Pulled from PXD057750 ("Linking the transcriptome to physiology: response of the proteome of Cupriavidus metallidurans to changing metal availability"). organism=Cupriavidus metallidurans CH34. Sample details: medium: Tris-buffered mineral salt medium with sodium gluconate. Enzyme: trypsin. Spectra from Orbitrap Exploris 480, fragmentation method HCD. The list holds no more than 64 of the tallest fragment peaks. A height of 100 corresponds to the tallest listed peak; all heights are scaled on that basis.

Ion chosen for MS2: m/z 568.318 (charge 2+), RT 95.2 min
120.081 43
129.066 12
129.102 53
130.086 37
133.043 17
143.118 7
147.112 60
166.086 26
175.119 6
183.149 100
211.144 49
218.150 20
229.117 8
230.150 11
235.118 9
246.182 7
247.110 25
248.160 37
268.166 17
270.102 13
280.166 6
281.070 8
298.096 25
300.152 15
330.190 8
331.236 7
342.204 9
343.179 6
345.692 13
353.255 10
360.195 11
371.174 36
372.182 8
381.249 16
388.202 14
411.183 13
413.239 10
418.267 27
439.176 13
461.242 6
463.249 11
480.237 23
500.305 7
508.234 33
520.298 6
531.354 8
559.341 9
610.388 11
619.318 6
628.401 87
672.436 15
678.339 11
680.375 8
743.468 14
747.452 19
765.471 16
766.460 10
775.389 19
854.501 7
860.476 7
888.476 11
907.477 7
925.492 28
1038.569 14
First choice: PLC[Carbamidomethyl]HPIGLTK - 0.99
Mods: carbamidomethylation on C3
Formula: C51H86N14O13S
Theoretical neutral mass: 1134.6220 Da
Matched intensity: 68%
Bond coverage: 9 of 9
Protein match: Cyclic pyranopterin monophosphate synthase (moaC, Q1LR54)
Residues: 74-83
Organism: Cupriavidus metallidurans
Neutral mass: 1134.621 Da
Cleavage: one end was not made by the enzyme
Order taken from the database: none
Identified fragments:
120.081 43 ?
129.066 12 ?
129.102 53 y1-18
130.086 37 y1-17
133.043 17 immonium C(cam)
143.118 7 ?
147.112 60 y1
166.086 26 ?
175.119 6 ?
183.149 100 a2
211.144 49 b2
218.150 20 ?
229.117 8 ?
230.150 11 y2-18
235.118 9 internal HP
246.182 7 ?
247.110 25 ?
248.160 37 y2
268.166 17 internal PIG
270.102 13 internal C[Carbamidomethyl]H-28
280.166 6 ?
281.070 8 ?
298.096 25 internal C[Carbamidomethyl]H
300.152 15 ?
330.190 8 ?
331.236 7 ?
342.204 9 ?
343.179 6 a3
345.692 13 ?
353.255 10 ?
360.195 11 ?
371.174 36 b3
372.182 8 ?
381.249 16 internal PIGL
388.202 14 b7^2+
411.183 13 internal LC[Carbamidomethyl]H
413.239 10 ?
418.267 27 y4
439.176 13 ?
461.242 6 ?
463.249 11 y8^2+
480.237 23 a4
500.305 7 ?
508.234 33 b4
520.298 6 ?
531.354 8 y5
559.341 9 ?
610.388 11 y6-18
619.318 6 ?
628.401 87 y6
672.436 15 ?
678.339 11 ?
680.375 8 ?
743.468 14 ?
747.452 19 y7-18
765.471 16 ?
766.460 10 ?
775.389 19 b7
854.501 7 ?
860.476 7 a8
888.476 11 b8
907.477 7 y8-18
925.492 28 y8
1038.569 14 y9